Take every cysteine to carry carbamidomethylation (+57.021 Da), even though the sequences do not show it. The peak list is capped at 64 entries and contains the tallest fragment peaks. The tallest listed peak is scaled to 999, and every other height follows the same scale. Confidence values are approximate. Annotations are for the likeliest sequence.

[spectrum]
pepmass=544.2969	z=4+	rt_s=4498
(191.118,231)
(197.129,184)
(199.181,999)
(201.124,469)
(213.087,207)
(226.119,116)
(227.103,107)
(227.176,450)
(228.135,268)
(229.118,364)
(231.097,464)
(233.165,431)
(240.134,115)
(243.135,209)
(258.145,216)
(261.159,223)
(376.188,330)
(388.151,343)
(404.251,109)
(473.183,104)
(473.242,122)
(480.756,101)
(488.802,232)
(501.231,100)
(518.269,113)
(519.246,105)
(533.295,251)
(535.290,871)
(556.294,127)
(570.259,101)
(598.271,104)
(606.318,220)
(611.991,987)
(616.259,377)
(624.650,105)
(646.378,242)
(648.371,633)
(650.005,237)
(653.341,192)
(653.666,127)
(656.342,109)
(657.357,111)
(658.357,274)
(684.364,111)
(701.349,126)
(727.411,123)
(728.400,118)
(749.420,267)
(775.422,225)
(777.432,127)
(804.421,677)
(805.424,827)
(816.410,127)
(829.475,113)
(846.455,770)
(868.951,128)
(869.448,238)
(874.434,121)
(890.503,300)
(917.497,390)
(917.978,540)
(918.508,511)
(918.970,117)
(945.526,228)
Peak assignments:
404.251  y3
533.295  y4
646.378  y5
775.422  y6
846.455  y7
945.526  y8
868.951  y14 2+
611.991  y15 3+
650.005  y16 3+
227.176  b2
258.145  y2-H2O
606.318  b10-H2O 2+
656.342  b11-NH3 2+
199.181  a2
598.271  PEEIE internal
869.448  y14 2+ 13C
Proposed peptide: ILNPEEIEKYVAEIEKEK, probability 0.99
Modified residues: none
Chemical formula: C98H160N22O33
Error: +3.1 ppm
Explained intensity: 31%
Bond coverage: 9 of 17
Taxon: Homo sapiens
Observed mass: 2173.158 Da
Residues the ladder does not order: E5-Y10, K16-K18

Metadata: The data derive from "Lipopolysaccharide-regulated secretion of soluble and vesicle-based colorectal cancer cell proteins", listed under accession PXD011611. The sample analysed here came from Homo sapiens. Experimental condition: health: colorectal cancer. The protease here was trypsin. Instrument: Q Exactive; fragmentation: HCD.